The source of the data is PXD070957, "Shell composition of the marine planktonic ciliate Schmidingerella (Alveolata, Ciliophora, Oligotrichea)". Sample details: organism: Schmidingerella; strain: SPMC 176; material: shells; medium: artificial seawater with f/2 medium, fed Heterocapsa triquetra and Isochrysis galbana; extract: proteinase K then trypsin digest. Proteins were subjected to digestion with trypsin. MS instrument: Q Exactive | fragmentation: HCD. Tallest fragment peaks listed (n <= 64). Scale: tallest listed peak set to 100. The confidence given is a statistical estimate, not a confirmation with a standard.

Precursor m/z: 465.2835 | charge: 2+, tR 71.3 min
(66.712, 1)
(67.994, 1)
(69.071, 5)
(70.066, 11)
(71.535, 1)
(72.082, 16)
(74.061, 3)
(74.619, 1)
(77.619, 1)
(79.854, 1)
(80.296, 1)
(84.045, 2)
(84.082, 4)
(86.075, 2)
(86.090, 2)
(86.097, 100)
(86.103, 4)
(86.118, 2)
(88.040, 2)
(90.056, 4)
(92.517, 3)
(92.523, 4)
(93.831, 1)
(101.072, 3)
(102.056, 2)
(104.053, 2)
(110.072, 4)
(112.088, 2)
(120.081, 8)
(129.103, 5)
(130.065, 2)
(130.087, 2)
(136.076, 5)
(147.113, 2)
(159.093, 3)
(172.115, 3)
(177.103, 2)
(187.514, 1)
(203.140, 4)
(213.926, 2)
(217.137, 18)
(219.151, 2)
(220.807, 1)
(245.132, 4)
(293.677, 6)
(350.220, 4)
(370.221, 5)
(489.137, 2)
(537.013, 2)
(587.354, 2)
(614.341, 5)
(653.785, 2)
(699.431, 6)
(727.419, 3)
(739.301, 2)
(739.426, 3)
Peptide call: VNRPFLIA, fair
Measured neutral mass: 928.552 Da
Matched peaks:
ion	m/z
Imm-P	70.07
Imm-V	72.08
Imm-L/I	86.10
y1	90.06
Imm-R-NH3	112.09
Imm-F	120.08
y2	203.14
internal PF	245.13
y6-NH3 2+	350.22
b3	370.22
b5	614.34
y6-NH3	699.43
b6	727.42